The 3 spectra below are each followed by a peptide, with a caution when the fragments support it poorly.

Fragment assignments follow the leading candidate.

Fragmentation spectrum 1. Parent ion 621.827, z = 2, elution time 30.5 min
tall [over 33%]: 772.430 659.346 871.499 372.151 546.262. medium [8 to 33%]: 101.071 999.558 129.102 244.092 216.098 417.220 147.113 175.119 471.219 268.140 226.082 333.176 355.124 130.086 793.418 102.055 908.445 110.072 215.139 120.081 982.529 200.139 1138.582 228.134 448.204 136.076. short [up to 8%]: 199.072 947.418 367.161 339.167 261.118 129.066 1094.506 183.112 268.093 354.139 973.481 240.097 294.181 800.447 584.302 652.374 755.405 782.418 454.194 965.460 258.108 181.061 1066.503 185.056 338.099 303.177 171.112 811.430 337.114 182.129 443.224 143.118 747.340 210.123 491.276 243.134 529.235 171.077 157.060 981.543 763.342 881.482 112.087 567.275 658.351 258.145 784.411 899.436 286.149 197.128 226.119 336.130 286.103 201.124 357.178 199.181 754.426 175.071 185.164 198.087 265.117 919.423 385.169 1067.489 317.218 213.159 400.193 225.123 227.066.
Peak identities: {"147.113": "y1 +K", "317.218": "y3 +GI", "772.430": "y8", "871.499": "y9 +V", "999.558": "y10 +Q", "244.092": "b2 +QD", "372.151": "b3 +Q", "471.219": "b4 +V", "129.102": "y1-H2O", "130.086": "y1-NH3", "755.405": "y8-NH3", "982.529": "y10-NH3", "226.082": "b2-H2O", "227.066": "b2-NH3", "354.139": "b3-H2O", "355.124": "b3-NH3", "454.194": "b4-NH3", "101.071": "a1", "216.098": "a2", "443.224": "a4", "143.118": "internal GL-CO", "171.112": "internal GL", "200.139": "internal QV-CO", "228.134": "internal QV"}
Possible sequences: {"QDQVGGLMPGIK": "fair, 80%"}

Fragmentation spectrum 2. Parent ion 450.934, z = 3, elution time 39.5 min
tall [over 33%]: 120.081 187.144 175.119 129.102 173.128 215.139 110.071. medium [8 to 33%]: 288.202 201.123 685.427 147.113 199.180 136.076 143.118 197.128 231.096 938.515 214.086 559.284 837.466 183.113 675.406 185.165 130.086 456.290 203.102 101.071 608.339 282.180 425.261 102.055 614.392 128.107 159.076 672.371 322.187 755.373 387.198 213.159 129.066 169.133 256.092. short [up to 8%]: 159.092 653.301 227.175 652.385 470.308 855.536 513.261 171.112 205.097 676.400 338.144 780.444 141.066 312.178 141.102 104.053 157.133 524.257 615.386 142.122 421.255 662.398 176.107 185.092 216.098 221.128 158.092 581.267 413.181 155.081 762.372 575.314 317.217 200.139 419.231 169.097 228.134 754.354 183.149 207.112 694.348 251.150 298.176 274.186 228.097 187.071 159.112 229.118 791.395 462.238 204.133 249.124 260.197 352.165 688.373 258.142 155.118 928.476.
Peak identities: {"175.119": "y1 +R", "312.178": "y2 +H", "425.261": "y3 +L", "652.385": "y5 +NI", "780.444": "y7 +GA", "837.466": "y8 +G", "938.515": "y9 +T", "201.123": "b2 +VT", "158.092": "y1-NH3", "183.113": "b2-H2O", "282.180": "b3-H2O", "173.128": "a2", "216.098": "internal TGG", "110.071": "H immonium"}
Possible sequences: {"VTVLTGGANILHR": "firm, 99%"}
Elemental formula: C59H103N19O17; Termini: one end was not made by the enzyme

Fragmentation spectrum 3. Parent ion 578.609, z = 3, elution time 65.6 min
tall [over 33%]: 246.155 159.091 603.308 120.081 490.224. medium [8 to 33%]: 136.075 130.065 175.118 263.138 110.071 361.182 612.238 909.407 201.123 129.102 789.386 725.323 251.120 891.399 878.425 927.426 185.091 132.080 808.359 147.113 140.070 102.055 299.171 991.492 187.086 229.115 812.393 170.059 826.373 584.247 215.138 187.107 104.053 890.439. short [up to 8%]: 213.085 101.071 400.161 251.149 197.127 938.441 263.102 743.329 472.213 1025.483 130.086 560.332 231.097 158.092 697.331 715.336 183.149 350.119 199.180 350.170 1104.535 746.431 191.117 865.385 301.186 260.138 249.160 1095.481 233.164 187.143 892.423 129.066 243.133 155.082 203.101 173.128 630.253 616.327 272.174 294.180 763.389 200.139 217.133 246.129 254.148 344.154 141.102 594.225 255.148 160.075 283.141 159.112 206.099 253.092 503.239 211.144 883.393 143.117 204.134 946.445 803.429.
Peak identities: {"175.118": "y1 +R", "246.155": "y2 +A", "361.182": "y3 +D", "490.224": "y4 +E", "603.308": "y5 +L", "789.386": "y6 +W", "890.439": "y7 +T", "231.097": "b2 +ET", "630.253": "b5 +FN[Deamidated]H", "743.329": "b6 +L", "158.092": "y1-NH3", "344.154": "y3-NH3", "472.213": "y4-H2O", "213.085": "b2-H2O", "612.238": "b5-H2O", "725.323": "b6-H2O", "826.373": "b7-H2O", "927.426": "b8-H2O", "102.055": "a1", "203.101": "a2", "350.170": "a3", "715.336": "a6", "187.143": "internal LT-CO", "197.127": "internal LT-H2O", "215.138": "internal LT", "243.133": "internal LE", "251.149": "internal HL", "253.092": "internal N[Deamidated]H", "263.102": "internal FN[Deamidated]", "400.161": "internal FN[Deamidated]H", "110.071": "H immonium", "120.081": "F immonium", "159.091": "W immonium"}
Possible sequences: {"ETFN[Deamidated]HLTTWLEDAR": "good, 95%"}
Elemental formula: C77H112N20O26

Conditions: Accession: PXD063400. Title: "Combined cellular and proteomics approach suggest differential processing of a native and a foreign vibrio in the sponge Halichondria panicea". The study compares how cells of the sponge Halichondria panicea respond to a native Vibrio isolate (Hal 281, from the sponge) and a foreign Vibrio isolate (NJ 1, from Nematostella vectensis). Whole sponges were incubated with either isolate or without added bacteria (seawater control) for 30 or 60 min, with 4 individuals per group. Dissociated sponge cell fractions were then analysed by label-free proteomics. Sample details: organism: Halichondria panicea; material: dissociated sponge cells. Digestion was done with trypsin. The spectra come from Q Exactive Plus, and fragmentation was by HCD.